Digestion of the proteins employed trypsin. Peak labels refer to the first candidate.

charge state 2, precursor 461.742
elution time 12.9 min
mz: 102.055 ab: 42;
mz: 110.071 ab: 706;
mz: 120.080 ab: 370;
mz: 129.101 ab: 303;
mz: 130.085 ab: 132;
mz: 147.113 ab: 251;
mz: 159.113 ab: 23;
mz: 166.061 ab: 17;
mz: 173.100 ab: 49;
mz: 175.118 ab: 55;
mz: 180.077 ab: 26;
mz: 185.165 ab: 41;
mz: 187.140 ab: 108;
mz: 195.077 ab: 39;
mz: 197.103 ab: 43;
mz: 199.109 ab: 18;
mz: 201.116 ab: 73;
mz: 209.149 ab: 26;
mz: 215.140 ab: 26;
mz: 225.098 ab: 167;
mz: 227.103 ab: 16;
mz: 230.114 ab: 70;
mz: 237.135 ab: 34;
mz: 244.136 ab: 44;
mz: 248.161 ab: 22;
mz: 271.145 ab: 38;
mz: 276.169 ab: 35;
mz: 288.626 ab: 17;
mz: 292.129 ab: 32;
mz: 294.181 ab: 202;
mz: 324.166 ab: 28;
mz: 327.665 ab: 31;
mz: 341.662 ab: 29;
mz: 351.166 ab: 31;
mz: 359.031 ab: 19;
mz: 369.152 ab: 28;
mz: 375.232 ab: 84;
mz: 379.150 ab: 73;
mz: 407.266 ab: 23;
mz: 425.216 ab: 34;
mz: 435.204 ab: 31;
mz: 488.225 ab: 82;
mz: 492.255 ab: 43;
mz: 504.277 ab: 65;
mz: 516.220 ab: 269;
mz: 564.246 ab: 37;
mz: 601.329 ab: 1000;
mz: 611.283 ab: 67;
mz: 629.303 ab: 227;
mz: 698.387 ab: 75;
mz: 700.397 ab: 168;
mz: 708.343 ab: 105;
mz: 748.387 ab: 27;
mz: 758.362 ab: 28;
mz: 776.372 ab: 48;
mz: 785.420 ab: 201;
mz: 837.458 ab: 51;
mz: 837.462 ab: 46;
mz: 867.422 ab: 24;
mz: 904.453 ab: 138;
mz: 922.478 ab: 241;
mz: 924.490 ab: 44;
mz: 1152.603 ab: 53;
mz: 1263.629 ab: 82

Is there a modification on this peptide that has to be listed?
Negative.

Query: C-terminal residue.
Lysine (K).

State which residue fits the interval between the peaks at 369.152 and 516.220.
With a residue mass of 147.068, phenylalanine (F) matches the gap of 147.068.

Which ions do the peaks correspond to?
147.113 (y1 +K) | 294.181 (y2 +F) | 407.266 (y3 +I) | 698.387 (y6 +SGF) | 785.420 (y7 +S) | 225.098 (b2 +HS) | 369.152 (b4 +SG) | 516.220 (b5 +F) | 629.303 (b6 +I) | 776.372 (b7 +F) | 129.101 (y1-H2O) | 130.085 (y1-NH3) | 276.169 (y2-H2O) | 758.362 (b7-H2O) | 197.103 (a2) | 488.225 (a5) | 922.478 (p) | 292.129 (int(SGF)) | 110.071 (H immonium) | 120.080 (F immonium)

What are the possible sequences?
HSSGFIFK, firm, 99%

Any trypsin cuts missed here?
It has none.

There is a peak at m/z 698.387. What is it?
The peak at m/z 698.387 belongs to y6, i.e. the last 6 residues (SGFIFK), charge 1+.

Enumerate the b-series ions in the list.
b2, b4, b5, b6 and b7.

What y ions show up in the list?
y1, y2, y3, y6 and y7.